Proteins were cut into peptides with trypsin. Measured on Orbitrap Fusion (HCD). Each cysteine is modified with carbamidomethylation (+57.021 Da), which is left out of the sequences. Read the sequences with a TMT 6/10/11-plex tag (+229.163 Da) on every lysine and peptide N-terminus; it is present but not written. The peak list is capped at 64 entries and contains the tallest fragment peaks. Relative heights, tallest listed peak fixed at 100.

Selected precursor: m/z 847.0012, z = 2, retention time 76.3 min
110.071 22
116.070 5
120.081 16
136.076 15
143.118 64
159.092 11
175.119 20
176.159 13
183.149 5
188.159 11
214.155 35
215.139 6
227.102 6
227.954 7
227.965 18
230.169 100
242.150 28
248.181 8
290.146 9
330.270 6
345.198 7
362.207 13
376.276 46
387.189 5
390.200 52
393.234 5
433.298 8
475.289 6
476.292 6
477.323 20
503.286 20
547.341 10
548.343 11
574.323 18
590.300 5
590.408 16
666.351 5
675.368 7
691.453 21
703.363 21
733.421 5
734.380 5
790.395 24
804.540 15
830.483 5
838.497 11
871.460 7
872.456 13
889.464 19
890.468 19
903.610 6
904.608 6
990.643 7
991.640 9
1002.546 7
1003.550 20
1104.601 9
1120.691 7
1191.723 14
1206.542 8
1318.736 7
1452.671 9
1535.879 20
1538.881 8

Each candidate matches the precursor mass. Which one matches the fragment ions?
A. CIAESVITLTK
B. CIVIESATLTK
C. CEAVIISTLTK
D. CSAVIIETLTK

Choice A, CIAESVITLTK.

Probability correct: 99%
Ion assignments:
230.169  whole tag
362.207  a1
376.276  y1
387.189  internal-AESV
390.200  b1
475.289  a2
477.323  y2
503.286  b2
574.323  b3
590.408  y3
675.368  a4
691.453  y4
703.363  b4
790.395  b5
804.540  y5
838.497  prec-NH3 2+
871.460  b6-H2O
889.464  b6
890.468  b6 iso1
903.610  y6
990.643  y7
1002.546  b7